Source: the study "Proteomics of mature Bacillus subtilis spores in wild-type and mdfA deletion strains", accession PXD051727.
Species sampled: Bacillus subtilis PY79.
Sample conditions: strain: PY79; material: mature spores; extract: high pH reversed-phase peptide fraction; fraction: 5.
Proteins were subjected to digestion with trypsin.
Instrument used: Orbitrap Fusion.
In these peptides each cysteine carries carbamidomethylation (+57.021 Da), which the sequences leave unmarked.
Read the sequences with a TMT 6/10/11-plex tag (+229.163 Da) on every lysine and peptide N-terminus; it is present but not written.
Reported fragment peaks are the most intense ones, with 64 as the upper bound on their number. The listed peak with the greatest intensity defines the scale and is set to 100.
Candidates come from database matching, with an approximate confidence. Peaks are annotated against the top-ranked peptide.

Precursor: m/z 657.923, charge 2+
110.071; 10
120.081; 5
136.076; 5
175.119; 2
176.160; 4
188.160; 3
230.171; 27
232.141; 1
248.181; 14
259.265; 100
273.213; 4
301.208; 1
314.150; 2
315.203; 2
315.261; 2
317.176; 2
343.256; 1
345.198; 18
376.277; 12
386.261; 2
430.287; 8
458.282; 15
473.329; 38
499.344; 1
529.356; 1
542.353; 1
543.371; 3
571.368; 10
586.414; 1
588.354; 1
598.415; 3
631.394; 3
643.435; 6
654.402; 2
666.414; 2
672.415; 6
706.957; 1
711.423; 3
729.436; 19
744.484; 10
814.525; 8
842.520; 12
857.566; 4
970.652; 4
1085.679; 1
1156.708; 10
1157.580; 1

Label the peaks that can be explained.
376.277 -> y1+, 473.329 -> y2+, 586.414 -> y3+, 643.435 -> y4+, 744.484 -> y5+, 857.566 -> y6+, 970.652 -> y7+, 345.198 -> b1+, 458.282 -> b2+, 571.368 -> b3+, 672.415 -> b4+, 729.436 -> b5+, 842.520 -> b6+, 654.402 -> b4-H2O+, 711.423 -> b5-H2O+, 430.287 -> a2+, 543.371 -> a3+, 814.525 -> a6+, 230.171 -> tag ion

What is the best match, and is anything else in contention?
DLLTGLPK 99%

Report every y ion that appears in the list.
y1, y2, y3, y4, y5, y6 and y7.

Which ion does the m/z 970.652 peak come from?
The m/z 970.652 peak is y7+, meaning the last 7 residues (LLTGLPK), charge 1+.